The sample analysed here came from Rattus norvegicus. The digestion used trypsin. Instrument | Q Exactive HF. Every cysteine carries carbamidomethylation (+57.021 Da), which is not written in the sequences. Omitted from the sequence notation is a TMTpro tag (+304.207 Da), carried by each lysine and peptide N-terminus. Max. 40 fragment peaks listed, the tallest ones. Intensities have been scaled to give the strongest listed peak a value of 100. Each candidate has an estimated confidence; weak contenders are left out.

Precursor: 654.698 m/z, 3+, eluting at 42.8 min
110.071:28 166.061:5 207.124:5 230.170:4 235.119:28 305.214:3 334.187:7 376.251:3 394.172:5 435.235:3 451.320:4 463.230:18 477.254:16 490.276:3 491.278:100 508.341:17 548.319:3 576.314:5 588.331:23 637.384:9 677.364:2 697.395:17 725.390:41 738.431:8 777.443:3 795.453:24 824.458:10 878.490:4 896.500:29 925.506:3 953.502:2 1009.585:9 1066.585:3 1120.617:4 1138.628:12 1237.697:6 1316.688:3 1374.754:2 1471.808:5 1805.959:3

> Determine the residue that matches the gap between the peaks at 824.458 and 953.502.
For a gap of 129.044, the match is glutamate (E), with residue mass 129.043.

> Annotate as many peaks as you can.
451.320: y1 +K
508.341: y2 +G
637.384: y3 +E
738.431: y4 +T
795.453: y5 +G
896.500: y6 +T
1009.585: y7 +I
1138.628: y8 +E
1237.697: y9 +V
1374.754: y10 +H
1471.808: y11 +P
376.251: b1 +A
491.278: b2 +D
588.331: b3 +P
725.390: b4 +H
824.458: b5 +V
953.502: b6 +E
477.254: b6^2+
1066.585: b7 +I
777.443: y5-H2O
878.490: y6-H2O
1120.617: y8-H2O
697.395: a4
925.506: a6
207.124: int. PH-CO
235.119: int. PH
334.187: int. PHV
463.230: int. PHVE
576.314: int. PHVEI
677.364: int. PHVEIT
110.071: imm(H)
305.214: cleaved tag

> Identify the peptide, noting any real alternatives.
ADPHVEITGTEGK (prob. 99%)

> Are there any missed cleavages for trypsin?
Missed cleavages: none.

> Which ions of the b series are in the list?
b1, b2, b3, b4, b5, b6 and b7.

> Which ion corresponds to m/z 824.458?
m/z 824.458, ion b5, the first 5 residues (ADPHV), charge 1+.